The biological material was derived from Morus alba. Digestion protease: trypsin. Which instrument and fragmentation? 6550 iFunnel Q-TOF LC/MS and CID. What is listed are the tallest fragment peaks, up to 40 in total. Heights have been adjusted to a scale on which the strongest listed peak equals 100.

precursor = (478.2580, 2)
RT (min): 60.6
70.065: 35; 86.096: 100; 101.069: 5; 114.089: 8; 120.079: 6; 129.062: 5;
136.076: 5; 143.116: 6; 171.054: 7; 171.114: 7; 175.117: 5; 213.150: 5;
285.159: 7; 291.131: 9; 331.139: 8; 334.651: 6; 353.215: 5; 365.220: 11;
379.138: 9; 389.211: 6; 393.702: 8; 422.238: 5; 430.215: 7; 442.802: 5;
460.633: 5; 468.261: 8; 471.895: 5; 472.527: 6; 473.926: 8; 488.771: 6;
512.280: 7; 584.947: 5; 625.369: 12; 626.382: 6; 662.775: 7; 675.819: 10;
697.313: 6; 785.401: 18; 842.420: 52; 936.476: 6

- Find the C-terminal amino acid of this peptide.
  That is lysine (K).

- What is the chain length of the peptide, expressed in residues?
  It contains 8 residues.

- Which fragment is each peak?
  365.22 = y3 +FAK | 512.28 = y4 +F | 625.37 = y5 +L | 785.40 = y6 +C(cam) | 842.42 = y7 +G | 171.11 = b2 +IG | 331.14 = b3 +C(cam) | 143.12 = a2 | 86.10 = imm(L/I) | 120.08 = imm(F)

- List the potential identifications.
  {"IGC(cam)LFFAK": "99%"}

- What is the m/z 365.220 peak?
  m/z 365.220 = y3; the last 3 residues (FAK), charge 1+.

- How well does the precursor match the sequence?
  The calculated m/z is 478.2571, so the error is +1.8 ppm.

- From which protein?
  3'(2'),5'-bisphosphate nucleotidase (L484_020691, W9QUB9, Morus notabilis), residues 194 to 201.